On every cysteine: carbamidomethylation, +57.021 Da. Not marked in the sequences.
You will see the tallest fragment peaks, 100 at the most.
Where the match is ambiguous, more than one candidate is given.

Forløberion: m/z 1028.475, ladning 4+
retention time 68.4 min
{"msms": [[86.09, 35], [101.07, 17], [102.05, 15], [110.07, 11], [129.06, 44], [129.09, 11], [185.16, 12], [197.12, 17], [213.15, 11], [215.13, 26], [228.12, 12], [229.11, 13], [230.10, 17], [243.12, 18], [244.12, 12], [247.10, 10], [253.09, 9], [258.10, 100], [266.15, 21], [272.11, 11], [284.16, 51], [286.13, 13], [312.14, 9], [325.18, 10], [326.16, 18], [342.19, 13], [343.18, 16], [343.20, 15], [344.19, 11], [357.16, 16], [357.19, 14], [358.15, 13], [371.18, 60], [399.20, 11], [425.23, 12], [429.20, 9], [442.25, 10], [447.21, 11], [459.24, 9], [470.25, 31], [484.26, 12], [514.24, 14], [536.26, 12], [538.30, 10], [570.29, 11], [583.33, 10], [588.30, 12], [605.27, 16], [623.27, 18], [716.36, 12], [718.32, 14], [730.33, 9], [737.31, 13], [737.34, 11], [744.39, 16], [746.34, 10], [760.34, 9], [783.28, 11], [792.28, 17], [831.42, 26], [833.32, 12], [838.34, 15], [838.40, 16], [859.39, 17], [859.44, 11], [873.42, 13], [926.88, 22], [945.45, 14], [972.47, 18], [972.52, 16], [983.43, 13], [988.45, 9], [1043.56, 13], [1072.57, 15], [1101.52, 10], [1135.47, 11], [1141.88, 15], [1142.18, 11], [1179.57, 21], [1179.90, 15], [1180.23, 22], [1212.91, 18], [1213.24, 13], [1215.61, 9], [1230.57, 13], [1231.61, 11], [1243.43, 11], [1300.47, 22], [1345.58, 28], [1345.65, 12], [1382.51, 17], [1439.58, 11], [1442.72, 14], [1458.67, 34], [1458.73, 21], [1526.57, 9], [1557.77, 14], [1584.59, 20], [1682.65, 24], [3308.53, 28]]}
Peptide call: IDLFVQMEEGNYKDTPSHSWTSKEM(ox)HQWVLLAFK (fairly confident, 85%)
Mods: oxidation on M25
Chemical formula: C187H276N46O55S2
Matched peaks: 1141.88 -> y9 | 1072.57 -> y17^2 | 744.39 -> y18^3 | 229.11 -> b2 | 342.19 -> b3 | 588.30 -> b5 | 716.36 -> b6 | 1439.58 -> b12 | 1682.65 -> b14 | 129.06 -> y1-H2O | 859.44 -> y7-NH3 | 570.29 -> b5-H2O | 86.09 -> L/I immonium | 110.07 -> H immonium

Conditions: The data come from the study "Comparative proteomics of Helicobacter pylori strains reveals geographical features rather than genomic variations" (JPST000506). Experimental condition: organism: Helicobacter pylori. For digestion, trypsin was used. Fragment m/z values are accurate only to about 0.5.